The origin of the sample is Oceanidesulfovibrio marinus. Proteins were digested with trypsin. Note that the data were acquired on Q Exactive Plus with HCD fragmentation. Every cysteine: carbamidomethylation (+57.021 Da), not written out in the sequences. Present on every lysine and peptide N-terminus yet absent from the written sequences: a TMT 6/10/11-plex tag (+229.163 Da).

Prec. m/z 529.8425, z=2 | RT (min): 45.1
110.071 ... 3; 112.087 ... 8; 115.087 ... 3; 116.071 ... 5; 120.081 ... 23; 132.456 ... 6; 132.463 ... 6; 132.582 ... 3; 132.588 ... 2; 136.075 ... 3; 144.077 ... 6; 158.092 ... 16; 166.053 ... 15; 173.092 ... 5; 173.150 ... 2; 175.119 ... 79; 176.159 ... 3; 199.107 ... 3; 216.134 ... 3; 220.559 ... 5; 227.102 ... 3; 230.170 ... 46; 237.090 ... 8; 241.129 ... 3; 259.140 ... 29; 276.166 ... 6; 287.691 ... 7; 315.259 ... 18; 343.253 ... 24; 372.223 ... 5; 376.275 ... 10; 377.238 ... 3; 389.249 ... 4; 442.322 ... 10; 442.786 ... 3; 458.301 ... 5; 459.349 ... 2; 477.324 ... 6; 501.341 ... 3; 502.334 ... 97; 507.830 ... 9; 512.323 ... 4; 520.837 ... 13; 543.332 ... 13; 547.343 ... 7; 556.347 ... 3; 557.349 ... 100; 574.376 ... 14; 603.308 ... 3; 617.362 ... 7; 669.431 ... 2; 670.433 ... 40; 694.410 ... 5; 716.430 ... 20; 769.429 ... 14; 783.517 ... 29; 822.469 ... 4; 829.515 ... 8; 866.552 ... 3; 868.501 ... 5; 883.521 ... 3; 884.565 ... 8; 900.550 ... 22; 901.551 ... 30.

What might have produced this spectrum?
{"IVDLLTR": "firm"}

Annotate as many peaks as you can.
112.087 -> imm. R-NH3; 158.092 -> y1-NH3; 175.119 -> y1; 230.170 -> whole tag; 259.140 -> y2-NH3; 276.166 -> y2; 315.259 -> a1; 343.253 -> b1; 372.223 -> y3-NH3; 389.249 -> y3; 442.322 -> b2; 502.334 -> y4; 520.837 -> parent-H2O^2; 557.349 -> b3; 617.362 -> y5; 670.433 -> b4; 716.430 -> y6; 783.517 -> b5; 866.552 -> b6-H2O; 884.565 -> b6
Probably co-isolated: EALPEVFPTK/3 at m/z 530.32, with 376.275 -> y1; 477.324 -> y2; 543.332 -> b3; 574.376 -> y3; 769.429 -> b5; 868.501 -> b6